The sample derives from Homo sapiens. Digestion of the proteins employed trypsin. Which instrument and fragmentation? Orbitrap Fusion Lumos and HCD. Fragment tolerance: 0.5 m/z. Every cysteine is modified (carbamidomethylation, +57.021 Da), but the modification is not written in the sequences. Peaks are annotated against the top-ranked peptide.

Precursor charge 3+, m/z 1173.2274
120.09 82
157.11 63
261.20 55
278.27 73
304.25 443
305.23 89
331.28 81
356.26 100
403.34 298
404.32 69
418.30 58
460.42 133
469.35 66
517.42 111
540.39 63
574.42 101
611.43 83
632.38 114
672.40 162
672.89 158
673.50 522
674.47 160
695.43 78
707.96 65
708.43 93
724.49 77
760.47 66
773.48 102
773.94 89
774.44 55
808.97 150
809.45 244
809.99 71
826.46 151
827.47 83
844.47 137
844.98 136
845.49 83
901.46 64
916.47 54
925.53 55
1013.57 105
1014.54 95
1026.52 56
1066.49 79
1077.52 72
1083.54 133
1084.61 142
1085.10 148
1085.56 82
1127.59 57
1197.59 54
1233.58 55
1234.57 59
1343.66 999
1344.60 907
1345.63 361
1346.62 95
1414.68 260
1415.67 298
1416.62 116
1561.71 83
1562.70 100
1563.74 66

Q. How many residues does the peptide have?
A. 33 residues in total.

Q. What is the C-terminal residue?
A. That is lysine (K).

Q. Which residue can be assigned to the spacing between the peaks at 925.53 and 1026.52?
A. Peak-to-peak difference 100.99; matches threonine (T), residue mass 101.05.

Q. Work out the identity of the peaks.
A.
278.27,y2 +MK
695.43,y6
826.46,y7 +M
925.53,y8 +V
1026.52,y9 +T
1083.54,y10 +G
1343.66,y12 +PY
672.40,y12^2+
1414.68,y13 +A
707.96,y13^2+
1561.71,y14 +F
157.11,b1 +[Carbamyl]-I
304.25,b2 +F
403.34,b3 +V
460.42,b4 +G
574.42,b5 +N
673.50,b6 +V
916.47,b9 +DGA
1233.58,b12 +DTT
261.20,y2-NH3
809.45,y7-NH3
1066.49,y10-NH3
1013.57,b10-H2O
1127.59,b22-H2O^2+
760.47,a7
120.09,imm F
404.32,b3 iso1
674.47,b6 iso1
1344.60,y12 iso1

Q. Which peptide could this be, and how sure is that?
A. [Carbamyl]-IFVGNVDGADTTPEELAALFAPYGTVMSCAVMK - probable